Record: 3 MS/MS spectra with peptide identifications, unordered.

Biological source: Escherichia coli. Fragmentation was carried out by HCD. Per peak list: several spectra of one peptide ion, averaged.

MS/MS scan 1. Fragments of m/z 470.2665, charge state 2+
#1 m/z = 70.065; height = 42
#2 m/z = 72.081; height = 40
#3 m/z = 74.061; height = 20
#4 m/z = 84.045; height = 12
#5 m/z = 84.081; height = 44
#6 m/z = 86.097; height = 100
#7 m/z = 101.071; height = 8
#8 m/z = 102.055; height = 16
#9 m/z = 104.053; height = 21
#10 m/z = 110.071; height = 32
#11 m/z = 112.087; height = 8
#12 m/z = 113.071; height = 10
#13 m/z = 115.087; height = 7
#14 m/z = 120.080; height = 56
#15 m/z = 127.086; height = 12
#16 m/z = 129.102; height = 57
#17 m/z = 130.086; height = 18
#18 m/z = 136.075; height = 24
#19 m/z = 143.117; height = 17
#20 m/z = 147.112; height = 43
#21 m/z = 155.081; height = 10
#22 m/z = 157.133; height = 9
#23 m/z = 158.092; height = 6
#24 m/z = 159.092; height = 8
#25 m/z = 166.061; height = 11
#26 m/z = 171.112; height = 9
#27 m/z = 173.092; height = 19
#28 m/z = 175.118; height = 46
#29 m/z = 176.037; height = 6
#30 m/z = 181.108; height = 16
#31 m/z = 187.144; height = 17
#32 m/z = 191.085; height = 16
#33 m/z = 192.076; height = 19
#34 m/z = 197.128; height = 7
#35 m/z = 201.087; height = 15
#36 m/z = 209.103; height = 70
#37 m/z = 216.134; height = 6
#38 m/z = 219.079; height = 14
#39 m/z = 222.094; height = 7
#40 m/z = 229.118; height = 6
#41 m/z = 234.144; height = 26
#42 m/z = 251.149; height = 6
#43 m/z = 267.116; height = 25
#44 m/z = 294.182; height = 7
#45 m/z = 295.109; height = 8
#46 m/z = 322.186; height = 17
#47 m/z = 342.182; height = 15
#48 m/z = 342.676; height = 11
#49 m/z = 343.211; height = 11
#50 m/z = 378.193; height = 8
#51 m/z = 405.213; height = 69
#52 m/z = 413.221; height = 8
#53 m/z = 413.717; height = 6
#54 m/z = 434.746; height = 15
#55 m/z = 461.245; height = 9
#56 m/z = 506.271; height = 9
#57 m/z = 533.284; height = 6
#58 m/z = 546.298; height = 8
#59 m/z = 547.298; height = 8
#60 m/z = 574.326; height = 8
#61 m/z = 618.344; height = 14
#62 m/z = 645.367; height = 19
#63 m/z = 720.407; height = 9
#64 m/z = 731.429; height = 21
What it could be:
  AHLAALESK: 99%
Peak annotations:
#1 m/z = 70.065; height = 42; ion = ?
#2 m/z = 72.081; height = 40; ion = ?
#3 m/z = 74.061; height = 20; ion = ?
#4 m/z = 84.045; height = 12; ion = Imm-E-H2O
#5 m/z = 84.081; height = 44; ion = Imm-K-NH3
#6 m/z = 86.097; height = 100; ion = Imm-L/I
#7 m/z = 101.071; height = 8; ion = ?
#8 m/z = 102.055; height = 16; ion = Imm-E
#9 m/z = 104.053; height = 21; ion = ?
#10 m/z = 110.071; height = 32; ion = Imm-H
#11 m/z = 112.087; height = 8; ion = ?
#12 m/z = 113.071; height = 10; ion = ?
#13 m/z = 115.087; height = 7; ion = ?
#14 m/z = 120.080; height = 56; ion = ?
#15 m/z = 127.086; height = 12; ion = ?
#16 m/z = 129.102; height = 57; ion = y1-H2O
#17 m/z = 130.086; height = 18; ion = y1-NH3
#18 m/z = 136.075; height = 24; ion = ?
#19 m/z = 143.117; height = 17; ion = ?
#20 m/z = 147.112; height = 43; ion = y1
#21 m/z = 155.081; height = 10; ion = ?
#22 m/z = 157.133; height = 9; ion = ?
#23 m/z = 158.092; height = 6; ion = ?
#24 m/z = 159.092; height = 8; ion = ?
#25 m/z = 166.061; height = 11; ion = ?
#26 m/z = 171.112; height = 9; ion = ?
#27 m/z = 173.092; height = 19; ion = ?
#28 m/z = 175.118; height = 46; ion = ?
#29 m/z = 176.037; height = 6; ion = ?
#30 m/z = 181.108; height = 16; ion = a2
#31 m/z = 187.144; height = 17; ion = ?
#32 m/z = 191.085; height = 16; ion = ?
#33 m/z = 192.076; height = 19; ion = ?
#34 m/z = 197.128; height = 7; ion = ?
#35 m/z = 201.087; height = 15; ion = ?
#36 m/z = 209.103; height = 70; ion = b2
#37 m/z = 216.134; height = 6; ion = y2-H2O
#38 m/z = 219.079; height = 14; ion = ?
#39 m/z = 222.094; height = 7; ion = ?
#40 m/z = 229.118; height = 6; ion = ?
#41 m/z = 234.144; height = 26; ion = y2
#42 m/z = 251.149; height = 6; ion = ?
#43 m/z = 267.116; height = 25; ion = ?
#44 m/z = 294.182; height = 7; ion = ?
#45 m/z = 295.109; height = 8; ion = ?
#46 m/z = 322.186; height = 17; ion = b3
#47 m/z = 342.182; height = 15; ion = ?
#48 m/z = 342.676; height = 11; ion = ?
#49 m/z = 343.211; height = 11; ion = ?
#50 m/z = 378.193; height = 8; ion = ?
#51 m/z = 405.213; height = 69; ion = ?
#52 m/z = 413.221; height = 8; ion = ?
#53 m/z = 413.717; height = 6; ion = ?
#54 m/z = 434.746; height = 15; ion = y8(2+)
#55 m/z = 461.245; height = 9; ion = ?
#56 m/z = 506.271; height = 9; ion = ?
#57 m/z = 533.284; height = 6; ion = ?
#58 m/z = 546.298; height = 8; ion = ?
#59 m/z = 547.298; height = 8; ion = ?
#60 m/z = 574.326; height = 8; ion = ?
#61 m/z = 618.344; height = 14; ion = y6
#62 m/z = 645.367; height = 19; ion = ?
#63 m/z = 720.407; height = 9; ion = ?
#64 m/z = 731.429; height = 21; ion = y7

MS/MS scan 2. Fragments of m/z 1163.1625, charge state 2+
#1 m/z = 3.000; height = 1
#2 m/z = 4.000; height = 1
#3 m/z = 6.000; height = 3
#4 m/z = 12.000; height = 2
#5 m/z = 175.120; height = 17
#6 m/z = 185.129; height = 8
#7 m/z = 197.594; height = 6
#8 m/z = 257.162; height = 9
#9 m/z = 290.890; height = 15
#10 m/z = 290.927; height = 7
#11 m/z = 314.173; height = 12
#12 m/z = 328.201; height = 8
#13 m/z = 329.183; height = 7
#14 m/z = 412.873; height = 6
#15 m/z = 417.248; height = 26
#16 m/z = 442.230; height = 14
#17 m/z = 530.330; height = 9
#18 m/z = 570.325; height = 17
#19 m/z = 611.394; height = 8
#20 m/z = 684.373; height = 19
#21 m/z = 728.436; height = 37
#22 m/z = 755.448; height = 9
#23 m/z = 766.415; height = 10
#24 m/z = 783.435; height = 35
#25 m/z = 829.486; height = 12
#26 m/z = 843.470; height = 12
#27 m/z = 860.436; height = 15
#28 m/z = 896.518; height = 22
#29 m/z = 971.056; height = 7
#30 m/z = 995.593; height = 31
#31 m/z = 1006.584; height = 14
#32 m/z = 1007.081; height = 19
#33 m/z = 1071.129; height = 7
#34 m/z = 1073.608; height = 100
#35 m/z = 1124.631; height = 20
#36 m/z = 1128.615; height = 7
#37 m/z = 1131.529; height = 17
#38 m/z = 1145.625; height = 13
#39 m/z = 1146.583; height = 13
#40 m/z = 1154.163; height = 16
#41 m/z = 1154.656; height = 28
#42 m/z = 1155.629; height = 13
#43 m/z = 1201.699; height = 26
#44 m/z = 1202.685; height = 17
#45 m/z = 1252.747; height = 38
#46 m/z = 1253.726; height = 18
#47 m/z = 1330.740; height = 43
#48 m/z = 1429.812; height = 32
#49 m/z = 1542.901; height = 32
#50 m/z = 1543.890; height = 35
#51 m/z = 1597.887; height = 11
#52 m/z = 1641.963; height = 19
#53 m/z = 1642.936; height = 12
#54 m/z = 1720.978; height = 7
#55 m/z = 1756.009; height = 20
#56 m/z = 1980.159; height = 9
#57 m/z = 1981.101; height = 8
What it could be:
  ALEAGKNVLVEKPFTPTLAQAK: 99%
Peak annotations:
#1 m/z = 3.000; height = 1; ion = ?
#2 m/z = 4.000; height = 1; ion = ?
#3 m/z = 6.000; height = 3; ion = ?
#4 m/z = 12.000; height = 2; ion = ?
#5 m/z = 175.120; height = 17; ion = ?
#6 m/z = 185.129; height = 8; ion = b2
#7 m/z = 197.594; height = 6; ion = ?
#8 m/z = 257.162; height = 9; ion = internal AGK
#9 m/z = 290.890; height = 15; ion = ?
#10 m/z = 290.927; height = 7; ion = ?
#11 m/z = 314.173; height = 12; ion = b3
#12 m/z = 328.201; height = 8; ion = y3-H2O
#13 m/z = 329.183; height = 7; ion = y3-NH3
#14 m/z = 412.873; height = 6; ion = ?
#15 m/z = 417.248; height = 26; ion = y4
#16 m/z = 442.230; height = 14; ion = b5
#17 m/z = 530.330; height = 9; ion = y5
#18 m/z = 570.325; height = 17; ion = b6
#19 m/z = 611.394; height = 8; ion = ?
#20 m/z = 684.373; height = 19; ion = b7
#21 m/z = 728.436; height = 37; ion = y7
#22 m/z = 755.448; height = 9; ion = a8
#23 m/z = 766.415; height = 10; ion = b8-NH3
#24 m/z = 783.435; height = 35; ion = b8
#25 m/z = 829.486; height = 12; ion = y8
#26 m/z = 843.470; height = 12; ion = ?
#27 m/z = 860.436; height = 15; ion = ?
#28 m/z = 896.518; height = 22; ion = b9
#29 m/z = 971.056; height = 7; ion = y18(2+)
#30 m/z = 995.593; height = 31; ion = b10
#31 m/z = 1006.584; height = 14; ion = y19(2+)
#32 m/z = 1007.081; height = 19; ion = y19(2+) iso1
#33 m/z = 1071.129; height = 7; ion = ?
#34 m/z = 1073.608; height = 100; ion = y10
#35 m/z = 1124.631; height = 20; ion = b11
#36 m/z = 1128.615; height = 7; ion = ?
#37 m/z = 1131.529; height = 17; ion = ?
#38 m/z = 1145.625; height = 13; ion = ?
#39 m/z = 1146.583; height = 13; ion = ?
#40 m/z = 1154.163; height = 16; ion = parent-H2O(2+)
#41 m/z = 1154.656; height = 28; ion = parent-NH3(2+)
#42 m/z = 1155.629; height = 13; ion = ?
#43 m/z = 1201.699; height = 26; ion = y11
#44 m/z = 1202.685; height = 17; ion = y11 iso1
#45 m/z = 1252.747; height = 38; ion = b12
#46 m/z = 1253.726; height = 18; ion = ?
#47 m/z = 1330.740; height = 43; ion = y12
#48 m/z = 1429.812; height = 32; ion = y13
#49 m/z = 1542.901; height = 32; ion = y14
#50 m/z = 1543.890; height = 35; ion = y14 iso1
#51 m/z = 1597.887; height = 11; ion = b15
#52 m/z = 1641.963; height = 19; ion = y15
#53 m/z = 1642.936; height = 12; ion = ?
#54 m/z = 1720.978; height = 7; ion = ?
#55 m/z = 1756.009; height = 20; ion = y16
#56 m/z = 1980.159; height = 9; ion = b19
#57 m/z = 1981.101; height = 8; ion = ?

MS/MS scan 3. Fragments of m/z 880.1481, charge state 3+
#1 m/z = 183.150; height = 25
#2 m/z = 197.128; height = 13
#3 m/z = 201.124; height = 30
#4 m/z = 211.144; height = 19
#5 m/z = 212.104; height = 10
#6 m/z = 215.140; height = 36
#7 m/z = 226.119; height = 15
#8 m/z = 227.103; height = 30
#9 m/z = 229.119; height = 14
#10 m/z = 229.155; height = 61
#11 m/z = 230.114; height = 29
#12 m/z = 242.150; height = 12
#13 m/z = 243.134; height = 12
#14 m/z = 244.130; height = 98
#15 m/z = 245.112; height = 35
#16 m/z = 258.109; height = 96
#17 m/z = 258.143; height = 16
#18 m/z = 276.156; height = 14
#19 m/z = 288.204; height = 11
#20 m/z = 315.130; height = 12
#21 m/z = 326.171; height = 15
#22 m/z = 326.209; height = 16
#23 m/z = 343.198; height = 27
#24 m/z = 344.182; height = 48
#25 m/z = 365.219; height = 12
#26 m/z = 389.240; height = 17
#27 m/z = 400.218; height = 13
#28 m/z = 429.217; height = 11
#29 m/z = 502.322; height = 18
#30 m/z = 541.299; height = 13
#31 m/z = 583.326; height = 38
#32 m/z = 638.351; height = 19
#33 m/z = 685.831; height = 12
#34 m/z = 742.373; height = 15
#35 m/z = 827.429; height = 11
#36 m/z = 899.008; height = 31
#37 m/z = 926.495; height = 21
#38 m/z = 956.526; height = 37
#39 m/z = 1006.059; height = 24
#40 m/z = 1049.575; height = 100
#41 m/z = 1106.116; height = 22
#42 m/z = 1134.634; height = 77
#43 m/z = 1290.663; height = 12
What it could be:
  AADIGISVDGAVDIAREAADIILLEK: 90%
Peak annotations:
#1 m/z = 183.150; height = 25; ion = ?
#2 m/z = 197.128; height = 13; ion = ?
#3 m/z = 201.124; height = 30; ion = internal IS
#4 m/z = 211.144; height = 19; ion = ?
#5 m/z = 212.104; height = 10; ion = ?
#6 m/z = 215.140; height = 36; ion = internal LE-CO
#7 m/z = 226.119; height = 15; ion = ?
#8 m/z = 227.103; height = 30; ion = ?
#9 m/z = 229.119; height = 14; ion = internal DI
#10 m/z = 229.155; height = 61; ion = ?
#11 m/z = 230.114; height = 29; ion = a3
#12 m/z = 242.150; height = 12; ion = ?
#13 m/z = 243.134; height = 12; ion = internal LE
#14 m/z = 244.130; height = 98; ion = ?
#15 m/z = 245.112; height = 35; ion = ?
#16 m/z = 258.109; height = 96; ion = b3
#17 m/z = 258.143; height = 16; ion = y2-H2O
#18 m/z = 276.156; height = 14; ion = y2
#19 m/z = 288.204; height = 11; ion = ?
#20 m/z = 315.130; height = 12; ion = ?
#21 m/z = 326.171; height = 15; ion = ?
#22 m/z = 326.209; height = 16; ion = ?
#23 m/z = 343.198; height = 27; ion = ?
#24 m/z = 344.182; height = 48; ion = ?
#25 m/z = 365.219; height = 12; ion = ?
#26 m/z = 389.240; height = 17; ion = y3
#27 m/z = 400.218; height = 13; ion = ?
#28 m/z = 429.217; height = 11; ion = ?
#29 m/z = 502.322; height = 18; ion = y4
#30 m/z = 541.299; height = 13; ion = b6
#31 m/z = 583.326; height = 38; ion = ?
#32 m/z = 638.351; height = 19; ion = ?
#33 m/z = 685.831; height = 12; ion = ?
#34 m/z = 742.373; height = 15; ion = ?
#35 m/z = 827.429; height = 11; ion = b17(2+)
#36 m/z = 899.008; height = 31; ion = y17(2+)
#37 m/z = 926.495; height = 21; ion = ?
#38 m/z = 956.526; height = 37; ion = y18(2+)
#39 m/z = 1006.059; height = 24; ion = y19(2+)
#40 m/z = 1049.575; height = 100; ion = y20(2+)
#41 m/z = 1106.116; height = 22; ion = y21(2+)
#42 m/z = 1134.634; height = 77; ion = y22(2+)
#43 m/z = 1290.663; height = 12; ion = ?